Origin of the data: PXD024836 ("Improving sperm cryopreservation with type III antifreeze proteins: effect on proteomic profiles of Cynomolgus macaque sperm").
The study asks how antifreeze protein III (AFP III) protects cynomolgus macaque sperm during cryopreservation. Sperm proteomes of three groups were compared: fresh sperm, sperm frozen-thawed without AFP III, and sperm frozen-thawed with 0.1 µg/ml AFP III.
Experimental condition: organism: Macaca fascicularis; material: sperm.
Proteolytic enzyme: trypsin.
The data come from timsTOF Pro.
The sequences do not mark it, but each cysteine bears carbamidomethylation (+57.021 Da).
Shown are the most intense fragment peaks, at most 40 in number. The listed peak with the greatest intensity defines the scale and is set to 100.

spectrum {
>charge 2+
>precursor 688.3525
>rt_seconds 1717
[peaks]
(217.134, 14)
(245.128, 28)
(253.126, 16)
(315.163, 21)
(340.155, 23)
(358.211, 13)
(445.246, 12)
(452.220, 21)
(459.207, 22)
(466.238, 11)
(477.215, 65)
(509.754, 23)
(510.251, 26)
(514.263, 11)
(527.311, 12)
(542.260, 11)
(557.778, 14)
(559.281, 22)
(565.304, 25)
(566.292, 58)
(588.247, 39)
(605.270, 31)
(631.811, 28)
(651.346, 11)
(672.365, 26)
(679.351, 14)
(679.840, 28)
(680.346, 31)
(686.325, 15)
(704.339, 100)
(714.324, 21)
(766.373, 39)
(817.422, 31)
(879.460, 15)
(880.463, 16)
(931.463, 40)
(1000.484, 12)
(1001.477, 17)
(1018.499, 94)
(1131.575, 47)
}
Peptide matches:
- LMISNIVQHSPH	99%
Modifications: none
Chemical formula: C60H98N18O17S
Theoretical neutral mass: 1374.7078 Da
Precursor error: -12.6 ppm
Intensity explained: 86%
Bonds covered: 10 of 11
Measured neutral mass: 1374.690 Da
Order not shown by the fragments: P11-H12
Assignments: a(2) = 217.134 | b(2) = 245.128 | y(2) = 253.126 | ISN internal = 315.163 | y(3) = 340.155 | b(3) = 358.211 | b(4) = 445.246 | VQHS internal = 452.220 | y(4)-H2O = 459.207 | y(8)²⁺ = 466.238 | y(4) = 477.215 | y(9)²⁺ = 509.754 | y(9)²⁺+i = 510.251 | b(5)-NH3 = 542.260 | y(10)-NH3²⁺ = 557.778 | b(5) = 559.281 | y(10)²⁺ = 566.292 | y(5)-NH3 = 588.247 | y(5) = 605.270 | y(11)²⁺ = 631.811 | b(6) = 672.365 | precursor-H2O²⁺ = 679.351 | precursor-NH3²⁺ = 679.840 | precursor-NH3²⁺+i = 680.346 | y(6)-H2O = 686.325 | y(6) = 704.339 | y(7) = 817.422 | y(8) = 931.463 | y(9)-H2O = 1000.484 | y(9)-NH3 = 1001.477 | y(9) = 1018.499 | y(10) = 1131.575